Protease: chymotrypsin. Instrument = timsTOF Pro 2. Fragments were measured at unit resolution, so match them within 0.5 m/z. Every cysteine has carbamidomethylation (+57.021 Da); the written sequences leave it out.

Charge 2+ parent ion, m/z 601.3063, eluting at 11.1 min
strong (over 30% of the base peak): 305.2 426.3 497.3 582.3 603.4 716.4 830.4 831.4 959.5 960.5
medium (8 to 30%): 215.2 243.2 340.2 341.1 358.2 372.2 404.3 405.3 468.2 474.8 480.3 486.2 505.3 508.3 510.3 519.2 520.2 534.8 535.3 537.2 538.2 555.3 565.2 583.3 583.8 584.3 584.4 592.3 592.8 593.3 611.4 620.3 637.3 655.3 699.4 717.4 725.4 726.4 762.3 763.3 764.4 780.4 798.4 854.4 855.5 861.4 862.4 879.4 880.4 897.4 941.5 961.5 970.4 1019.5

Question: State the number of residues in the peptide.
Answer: It contains 11 residues.

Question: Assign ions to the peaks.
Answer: y3 (305.2); y4 (404.3); y5 (505.3); y7 (716.4); y8 (830.4); y9 (959.5); y9^2 (480.3); b2 (243.2); b3 (372.2); b4 (486.2); b7 (798.4); b8 (897.4); y6-H2O (584.3); y7-NH3 (699.4); y9-H2O (941.5); b4-H2O (468.2); b5-H2O (582.3); b7-H2O (780.4); b8-H2O (879.4); a2 (215.2); parent-H2O^2 (592.3); y7 13C (717.4); y8 13C (831.4); y9 13C (960.5)

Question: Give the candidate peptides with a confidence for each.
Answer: EIENNPTVKAS
How sure: firm
Not ruled out: none found

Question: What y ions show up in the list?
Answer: y3, y4, y5, y7, y8 and y9.